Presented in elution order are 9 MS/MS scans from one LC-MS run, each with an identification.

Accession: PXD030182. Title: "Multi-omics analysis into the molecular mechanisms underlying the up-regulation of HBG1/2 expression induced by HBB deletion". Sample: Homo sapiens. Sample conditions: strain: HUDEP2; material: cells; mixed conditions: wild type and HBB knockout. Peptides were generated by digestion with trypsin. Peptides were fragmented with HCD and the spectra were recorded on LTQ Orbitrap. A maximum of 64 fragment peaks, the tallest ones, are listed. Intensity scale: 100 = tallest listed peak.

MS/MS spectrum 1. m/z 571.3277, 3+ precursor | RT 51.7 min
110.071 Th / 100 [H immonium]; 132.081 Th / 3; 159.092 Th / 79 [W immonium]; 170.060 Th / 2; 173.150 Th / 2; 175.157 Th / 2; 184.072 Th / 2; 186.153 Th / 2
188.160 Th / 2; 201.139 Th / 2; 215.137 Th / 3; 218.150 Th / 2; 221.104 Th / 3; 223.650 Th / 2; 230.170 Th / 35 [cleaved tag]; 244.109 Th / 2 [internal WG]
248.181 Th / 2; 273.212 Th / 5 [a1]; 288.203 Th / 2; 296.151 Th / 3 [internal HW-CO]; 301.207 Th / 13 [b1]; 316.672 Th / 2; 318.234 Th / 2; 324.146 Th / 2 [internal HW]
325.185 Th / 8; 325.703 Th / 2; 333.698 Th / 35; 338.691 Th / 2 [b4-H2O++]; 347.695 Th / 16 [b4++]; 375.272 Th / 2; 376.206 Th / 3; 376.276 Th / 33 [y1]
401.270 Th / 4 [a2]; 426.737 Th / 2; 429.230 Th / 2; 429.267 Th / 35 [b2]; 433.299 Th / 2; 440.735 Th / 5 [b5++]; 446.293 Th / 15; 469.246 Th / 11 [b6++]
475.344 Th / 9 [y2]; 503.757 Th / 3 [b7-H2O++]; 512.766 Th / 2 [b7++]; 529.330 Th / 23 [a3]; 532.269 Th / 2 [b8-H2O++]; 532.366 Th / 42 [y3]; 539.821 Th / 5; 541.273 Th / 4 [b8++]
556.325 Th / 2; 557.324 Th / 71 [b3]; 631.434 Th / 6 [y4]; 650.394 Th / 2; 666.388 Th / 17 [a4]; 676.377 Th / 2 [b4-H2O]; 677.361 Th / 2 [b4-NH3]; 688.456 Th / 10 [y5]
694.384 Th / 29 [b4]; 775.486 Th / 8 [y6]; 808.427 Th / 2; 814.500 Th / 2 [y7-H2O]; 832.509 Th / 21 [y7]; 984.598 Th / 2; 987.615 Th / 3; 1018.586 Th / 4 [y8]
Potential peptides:
  [+229.1629]-AQQHWGSGVGVK[+229.1629], secure, 99%
Molecular formula: C71[13C]8H124N20[15N]2O20 | Mass error: +2.4 ppm | Bond coverage: 11 of 11 | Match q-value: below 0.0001 | Order taken from the database: none

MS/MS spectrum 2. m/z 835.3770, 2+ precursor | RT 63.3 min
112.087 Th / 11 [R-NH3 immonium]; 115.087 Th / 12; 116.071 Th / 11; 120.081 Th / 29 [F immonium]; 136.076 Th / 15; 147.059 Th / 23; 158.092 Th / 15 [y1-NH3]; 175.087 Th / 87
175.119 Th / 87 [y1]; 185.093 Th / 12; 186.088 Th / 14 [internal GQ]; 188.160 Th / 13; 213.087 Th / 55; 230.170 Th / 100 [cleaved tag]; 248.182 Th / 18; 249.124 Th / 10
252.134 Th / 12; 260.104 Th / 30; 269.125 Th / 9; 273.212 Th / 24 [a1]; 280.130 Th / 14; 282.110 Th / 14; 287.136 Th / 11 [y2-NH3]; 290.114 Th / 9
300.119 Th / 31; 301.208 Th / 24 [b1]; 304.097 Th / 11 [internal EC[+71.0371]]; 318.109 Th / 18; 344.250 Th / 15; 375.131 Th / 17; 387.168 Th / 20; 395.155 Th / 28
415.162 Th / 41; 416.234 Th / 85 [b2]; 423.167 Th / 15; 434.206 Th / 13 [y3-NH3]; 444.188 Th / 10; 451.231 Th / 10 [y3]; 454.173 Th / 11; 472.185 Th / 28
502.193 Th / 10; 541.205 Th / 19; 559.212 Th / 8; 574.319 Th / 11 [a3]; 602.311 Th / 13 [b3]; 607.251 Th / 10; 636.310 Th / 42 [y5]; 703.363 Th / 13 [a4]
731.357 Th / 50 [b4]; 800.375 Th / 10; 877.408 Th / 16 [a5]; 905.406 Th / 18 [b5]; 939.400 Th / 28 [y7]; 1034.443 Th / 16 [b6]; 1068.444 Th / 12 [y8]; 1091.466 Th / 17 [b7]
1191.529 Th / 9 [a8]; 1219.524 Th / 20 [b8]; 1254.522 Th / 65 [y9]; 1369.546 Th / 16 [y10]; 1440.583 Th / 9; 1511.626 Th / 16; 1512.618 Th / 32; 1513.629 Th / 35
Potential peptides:
  [+229.1629]-ADWEC[+71.0371]EGQFER, probable, 90%

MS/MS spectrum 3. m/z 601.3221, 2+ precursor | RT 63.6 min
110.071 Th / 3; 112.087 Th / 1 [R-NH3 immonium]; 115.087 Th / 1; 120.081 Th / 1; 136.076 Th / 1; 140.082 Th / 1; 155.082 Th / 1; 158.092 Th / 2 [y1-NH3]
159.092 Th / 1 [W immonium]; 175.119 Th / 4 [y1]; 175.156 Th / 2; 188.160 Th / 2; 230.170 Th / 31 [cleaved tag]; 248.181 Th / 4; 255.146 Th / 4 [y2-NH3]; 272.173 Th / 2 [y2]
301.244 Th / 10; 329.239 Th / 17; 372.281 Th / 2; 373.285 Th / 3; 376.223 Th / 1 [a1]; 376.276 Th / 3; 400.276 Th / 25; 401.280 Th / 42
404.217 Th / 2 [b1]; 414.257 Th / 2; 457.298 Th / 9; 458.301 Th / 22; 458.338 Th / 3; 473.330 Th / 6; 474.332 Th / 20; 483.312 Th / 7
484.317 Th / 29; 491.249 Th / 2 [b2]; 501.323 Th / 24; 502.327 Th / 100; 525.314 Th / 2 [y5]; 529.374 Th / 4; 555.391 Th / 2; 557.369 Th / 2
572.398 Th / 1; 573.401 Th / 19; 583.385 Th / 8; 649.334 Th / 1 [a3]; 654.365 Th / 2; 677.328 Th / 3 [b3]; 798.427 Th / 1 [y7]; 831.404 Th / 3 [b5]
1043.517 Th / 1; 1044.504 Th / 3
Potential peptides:
  [+229.1629]-C[+71.0371]SWPGVPR, probable, 90%

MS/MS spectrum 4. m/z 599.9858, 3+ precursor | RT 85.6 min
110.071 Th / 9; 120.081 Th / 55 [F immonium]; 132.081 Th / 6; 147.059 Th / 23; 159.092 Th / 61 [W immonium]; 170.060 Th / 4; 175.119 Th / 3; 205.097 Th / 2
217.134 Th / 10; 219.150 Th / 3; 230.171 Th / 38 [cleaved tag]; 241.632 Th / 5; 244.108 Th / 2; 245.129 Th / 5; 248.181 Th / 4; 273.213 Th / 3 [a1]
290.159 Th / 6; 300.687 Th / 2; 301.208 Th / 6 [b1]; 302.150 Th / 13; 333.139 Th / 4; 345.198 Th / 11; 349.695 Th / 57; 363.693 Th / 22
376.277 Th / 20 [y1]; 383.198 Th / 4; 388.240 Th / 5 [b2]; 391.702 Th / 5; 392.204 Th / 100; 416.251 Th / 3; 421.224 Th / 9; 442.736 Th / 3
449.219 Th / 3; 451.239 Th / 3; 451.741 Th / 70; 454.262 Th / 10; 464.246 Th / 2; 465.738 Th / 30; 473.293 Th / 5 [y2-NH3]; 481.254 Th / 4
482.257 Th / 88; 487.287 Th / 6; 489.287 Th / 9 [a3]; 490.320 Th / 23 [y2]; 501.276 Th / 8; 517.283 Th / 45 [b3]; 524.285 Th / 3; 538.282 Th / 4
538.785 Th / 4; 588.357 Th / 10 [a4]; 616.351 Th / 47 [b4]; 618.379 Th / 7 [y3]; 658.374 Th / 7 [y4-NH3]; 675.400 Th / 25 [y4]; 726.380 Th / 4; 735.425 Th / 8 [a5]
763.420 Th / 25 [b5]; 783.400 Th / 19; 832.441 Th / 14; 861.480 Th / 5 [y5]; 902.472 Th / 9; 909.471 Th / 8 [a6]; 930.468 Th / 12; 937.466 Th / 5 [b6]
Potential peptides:
  [+229.1629]-ASEVFC[+71.0371]WGQNK[+229.1629], probable, 90%

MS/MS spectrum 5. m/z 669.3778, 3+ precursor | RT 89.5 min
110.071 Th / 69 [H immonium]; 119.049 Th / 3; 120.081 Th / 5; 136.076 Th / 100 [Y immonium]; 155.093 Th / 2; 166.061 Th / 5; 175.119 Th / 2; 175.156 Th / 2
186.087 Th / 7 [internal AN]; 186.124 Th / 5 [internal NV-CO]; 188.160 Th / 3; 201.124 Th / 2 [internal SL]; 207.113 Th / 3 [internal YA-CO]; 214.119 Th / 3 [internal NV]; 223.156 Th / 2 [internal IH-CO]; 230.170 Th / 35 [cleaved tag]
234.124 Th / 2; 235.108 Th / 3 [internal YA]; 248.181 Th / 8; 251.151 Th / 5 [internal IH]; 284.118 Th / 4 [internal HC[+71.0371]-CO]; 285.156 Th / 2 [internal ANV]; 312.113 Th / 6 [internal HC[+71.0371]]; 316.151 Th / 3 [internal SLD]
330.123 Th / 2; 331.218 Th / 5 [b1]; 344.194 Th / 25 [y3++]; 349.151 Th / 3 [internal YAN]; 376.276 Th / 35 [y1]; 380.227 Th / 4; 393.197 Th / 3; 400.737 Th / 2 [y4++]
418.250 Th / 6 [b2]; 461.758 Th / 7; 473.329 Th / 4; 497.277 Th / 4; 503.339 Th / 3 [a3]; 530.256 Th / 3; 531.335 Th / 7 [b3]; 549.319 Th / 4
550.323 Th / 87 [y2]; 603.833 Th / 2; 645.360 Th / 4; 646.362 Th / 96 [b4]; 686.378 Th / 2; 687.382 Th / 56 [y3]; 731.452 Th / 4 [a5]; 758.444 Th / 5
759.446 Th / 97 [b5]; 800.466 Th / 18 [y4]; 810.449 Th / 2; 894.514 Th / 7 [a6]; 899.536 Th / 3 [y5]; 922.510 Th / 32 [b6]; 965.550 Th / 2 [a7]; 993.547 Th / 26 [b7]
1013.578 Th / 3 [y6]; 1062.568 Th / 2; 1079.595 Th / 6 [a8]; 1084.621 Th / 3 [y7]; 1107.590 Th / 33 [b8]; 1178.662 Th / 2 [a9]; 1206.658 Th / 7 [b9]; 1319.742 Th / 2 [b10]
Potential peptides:
  [+229.1629]-TSLDLYANVIHC[+71.0371]K[+229.1629], probable, 90%

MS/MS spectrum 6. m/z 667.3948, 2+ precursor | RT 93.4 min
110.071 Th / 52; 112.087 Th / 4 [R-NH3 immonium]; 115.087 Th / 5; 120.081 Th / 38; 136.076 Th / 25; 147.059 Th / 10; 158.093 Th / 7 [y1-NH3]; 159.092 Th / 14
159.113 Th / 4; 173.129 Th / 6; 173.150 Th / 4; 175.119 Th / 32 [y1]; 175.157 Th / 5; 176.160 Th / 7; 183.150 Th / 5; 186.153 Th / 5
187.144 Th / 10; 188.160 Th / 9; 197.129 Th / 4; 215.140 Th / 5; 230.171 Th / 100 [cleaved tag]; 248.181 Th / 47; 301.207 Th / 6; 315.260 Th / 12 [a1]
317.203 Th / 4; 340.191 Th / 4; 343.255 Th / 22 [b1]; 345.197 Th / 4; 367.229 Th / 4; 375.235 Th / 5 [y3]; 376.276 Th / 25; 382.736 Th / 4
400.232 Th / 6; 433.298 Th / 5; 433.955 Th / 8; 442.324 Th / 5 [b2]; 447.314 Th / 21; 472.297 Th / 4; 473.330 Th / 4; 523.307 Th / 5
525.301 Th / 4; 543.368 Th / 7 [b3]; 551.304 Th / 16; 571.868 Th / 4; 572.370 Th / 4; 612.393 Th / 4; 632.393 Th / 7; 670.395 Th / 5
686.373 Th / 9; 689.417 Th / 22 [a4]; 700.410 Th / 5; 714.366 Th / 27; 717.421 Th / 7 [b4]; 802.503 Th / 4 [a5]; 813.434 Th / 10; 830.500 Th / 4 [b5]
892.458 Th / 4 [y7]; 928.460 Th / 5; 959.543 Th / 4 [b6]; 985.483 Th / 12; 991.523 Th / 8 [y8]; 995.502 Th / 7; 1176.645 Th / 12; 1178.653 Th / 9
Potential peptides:
  [+229.1629]-LVTC[+71.0371]LESLR, probable, 90%

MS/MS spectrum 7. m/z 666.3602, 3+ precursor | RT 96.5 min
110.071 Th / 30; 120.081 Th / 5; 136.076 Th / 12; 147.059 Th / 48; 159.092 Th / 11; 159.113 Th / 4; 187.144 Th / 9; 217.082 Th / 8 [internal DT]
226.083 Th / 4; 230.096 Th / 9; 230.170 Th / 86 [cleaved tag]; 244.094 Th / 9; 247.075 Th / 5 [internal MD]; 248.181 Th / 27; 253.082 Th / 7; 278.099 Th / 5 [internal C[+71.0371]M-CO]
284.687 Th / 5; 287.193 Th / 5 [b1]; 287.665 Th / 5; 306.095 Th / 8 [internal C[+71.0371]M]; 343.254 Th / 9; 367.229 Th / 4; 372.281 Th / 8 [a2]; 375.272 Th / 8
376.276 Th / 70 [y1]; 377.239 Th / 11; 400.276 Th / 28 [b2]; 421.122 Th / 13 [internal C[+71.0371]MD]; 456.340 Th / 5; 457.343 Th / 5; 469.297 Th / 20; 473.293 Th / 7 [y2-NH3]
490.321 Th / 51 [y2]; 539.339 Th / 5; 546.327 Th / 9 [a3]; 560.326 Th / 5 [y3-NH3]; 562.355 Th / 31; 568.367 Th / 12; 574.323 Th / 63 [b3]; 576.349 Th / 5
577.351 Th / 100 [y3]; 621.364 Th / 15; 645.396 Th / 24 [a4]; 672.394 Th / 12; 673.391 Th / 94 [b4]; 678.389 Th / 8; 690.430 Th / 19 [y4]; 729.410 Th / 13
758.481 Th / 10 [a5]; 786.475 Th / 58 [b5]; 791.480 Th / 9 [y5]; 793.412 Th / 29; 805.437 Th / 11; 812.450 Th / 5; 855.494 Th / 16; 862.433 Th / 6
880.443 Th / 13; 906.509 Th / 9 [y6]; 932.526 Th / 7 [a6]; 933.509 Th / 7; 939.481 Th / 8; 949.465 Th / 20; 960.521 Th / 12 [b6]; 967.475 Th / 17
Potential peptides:
  [+229.1629]-GIC[+71.0371]VIC[+71.0371]MDTISNK[+229.1629], probable, 90%
Probable second peptide in the scan: [+229.1629]-FIMGDSSVQDQWK[+229.1629] [z=3] - y2 562.355, b3 621.364, b4 678.389, b5 793.412, y4 805.437, b6 880.443, b7 967.475

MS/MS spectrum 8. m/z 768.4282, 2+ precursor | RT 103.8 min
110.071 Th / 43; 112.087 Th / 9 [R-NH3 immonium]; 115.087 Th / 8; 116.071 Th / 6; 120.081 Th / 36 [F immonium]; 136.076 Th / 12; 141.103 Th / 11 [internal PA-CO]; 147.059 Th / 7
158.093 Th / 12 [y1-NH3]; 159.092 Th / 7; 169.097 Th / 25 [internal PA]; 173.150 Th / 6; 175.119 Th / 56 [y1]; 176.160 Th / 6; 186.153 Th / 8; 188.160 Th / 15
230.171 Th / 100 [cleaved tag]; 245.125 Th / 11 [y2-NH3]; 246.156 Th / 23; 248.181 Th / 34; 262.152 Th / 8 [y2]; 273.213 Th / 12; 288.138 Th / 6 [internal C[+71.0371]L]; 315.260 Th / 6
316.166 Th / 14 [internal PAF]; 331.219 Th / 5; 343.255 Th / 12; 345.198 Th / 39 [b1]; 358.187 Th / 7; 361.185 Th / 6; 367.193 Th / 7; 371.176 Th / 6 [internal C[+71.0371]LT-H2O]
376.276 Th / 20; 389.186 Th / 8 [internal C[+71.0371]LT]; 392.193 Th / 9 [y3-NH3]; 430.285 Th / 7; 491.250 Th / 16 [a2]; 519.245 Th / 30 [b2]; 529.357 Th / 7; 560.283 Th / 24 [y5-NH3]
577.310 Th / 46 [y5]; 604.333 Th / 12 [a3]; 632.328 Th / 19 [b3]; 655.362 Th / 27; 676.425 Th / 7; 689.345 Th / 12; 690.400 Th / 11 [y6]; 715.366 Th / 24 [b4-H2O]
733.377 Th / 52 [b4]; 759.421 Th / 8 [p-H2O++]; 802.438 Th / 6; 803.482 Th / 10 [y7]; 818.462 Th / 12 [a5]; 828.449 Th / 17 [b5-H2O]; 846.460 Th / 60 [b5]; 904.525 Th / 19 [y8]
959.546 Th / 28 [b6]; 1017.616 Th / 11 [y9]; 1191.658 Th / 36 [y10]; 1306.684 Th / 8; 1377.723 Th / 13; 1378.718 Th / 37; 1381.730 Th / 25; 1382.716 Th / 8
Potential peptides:
  [+229.1629]-DC[+71.0371]LTLIPAFSR, probable, 90%

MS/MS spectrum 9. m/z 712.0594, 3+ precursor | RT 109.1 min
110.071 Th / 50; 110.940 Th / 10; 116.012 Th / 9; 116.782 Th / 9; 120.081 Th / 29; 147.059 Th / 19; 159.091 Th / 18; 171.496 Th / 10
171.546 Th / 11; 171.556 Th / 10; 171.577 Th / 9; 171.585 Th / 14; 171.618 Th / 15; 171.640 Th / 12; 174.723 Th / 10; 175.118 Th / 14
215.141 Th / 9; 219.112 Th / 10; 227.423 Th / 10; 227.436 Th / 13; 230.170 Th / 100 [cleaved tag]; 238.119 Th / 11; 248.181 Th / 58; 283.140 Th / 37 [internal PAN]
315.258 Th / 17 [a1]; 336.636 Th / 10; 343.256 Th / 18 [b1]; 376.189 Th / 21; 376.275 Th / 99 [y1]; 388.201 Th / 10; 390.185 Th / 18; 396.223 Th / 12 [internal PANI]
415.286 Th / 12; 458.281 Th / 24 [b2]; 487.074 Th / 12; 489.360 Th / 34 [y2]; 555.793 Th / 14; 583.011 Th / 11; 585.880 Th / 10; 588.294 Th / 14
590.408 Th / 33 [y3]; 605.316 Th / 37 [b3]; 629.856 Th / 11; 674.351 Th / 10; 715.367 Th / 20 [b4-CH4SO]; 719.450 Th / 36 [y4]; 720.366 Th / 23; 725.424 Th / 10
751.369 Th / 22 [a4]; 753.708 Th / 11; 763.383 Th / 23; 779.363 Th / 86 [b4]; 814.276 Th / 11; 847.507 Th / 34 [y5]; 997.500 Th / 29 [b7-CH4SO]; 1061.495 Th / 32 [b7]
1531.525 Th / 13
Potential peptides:
  [+229.1629]-IDM[+15.9949]C[+71.0371]PANILQETLK[+229.1629], probable, 90%